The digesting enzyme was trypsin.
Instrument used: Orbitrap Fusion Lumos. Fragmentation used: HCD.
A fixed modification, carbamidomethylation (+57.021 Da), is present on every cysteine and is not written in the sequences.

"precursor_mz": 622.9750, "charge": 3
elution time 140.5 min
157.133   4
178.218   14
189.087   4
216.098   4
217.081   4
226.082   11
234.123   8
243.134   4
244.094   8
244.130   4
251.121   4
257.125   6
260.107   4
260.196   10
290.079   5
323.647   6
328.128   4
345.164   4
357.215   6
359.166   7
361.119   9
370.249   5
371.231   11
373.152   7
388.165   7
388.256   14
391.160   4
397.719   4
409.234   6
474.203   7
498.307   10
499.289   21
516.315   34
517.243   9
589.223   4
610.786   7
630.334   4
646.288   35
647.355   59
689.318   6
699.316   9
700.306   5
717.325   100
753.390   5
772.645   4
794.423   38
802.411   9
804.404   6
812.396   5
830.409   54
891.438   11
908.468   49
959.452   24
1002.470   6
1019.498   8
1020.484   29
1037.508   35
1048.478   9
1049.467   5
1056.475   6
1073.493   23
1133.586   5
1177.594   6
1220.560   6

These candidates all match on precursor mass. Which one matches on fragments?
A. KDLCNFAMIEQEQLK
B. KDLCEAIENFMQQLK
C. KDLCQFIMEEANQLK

Answer: B
Count of matched b and y ions: 6 for A, 21 for B and 6 for C.

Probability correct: 99%
Labelled peaks: 260.196 [y2], 388.256 [y3], 516.315 [y4], 647.355 [y5], 794.423 [y6], 397.719 [y6^2], 908.468 [y7], 1037.508 [y8], 812.396 [y13^2], 244.130 [b2], 357.215 [b3], 517.243 [b4], 646.288 [b5], 323.647 [b5^2], 717.325 [b6], 359.166 [b6^2], 830.409 [b7], 959.452 [b8], 1073.493 [b9], 1220.560 [b10], 610.786 [b10^2], 371.231 [y3-NH3], 498.307 [y4-H2O], 499.289 [y4-NH3], 630.334 [y5-NH3], 891.438 [y7-NH3], 1019.498 [y8-H2O], 1020.484 [y8-NH3], 699.316 [b6-H2O], 1056.475 [b9-NH3], 802.411 [a7], 216.098 [EN-CO internal], 226.082 [EN-H2O internal], 243.134 [IE internal], 244.094 [EN internal], 257.125 [QQ internal], 260.107 [MQ internal], 290.079 [CE internal], 361.119 [CEA internal], 373.152 [ENF-H2O internal], 388.165 [MQQ internal], 391.160 [ENF internal], 474.203 [LCEA internal]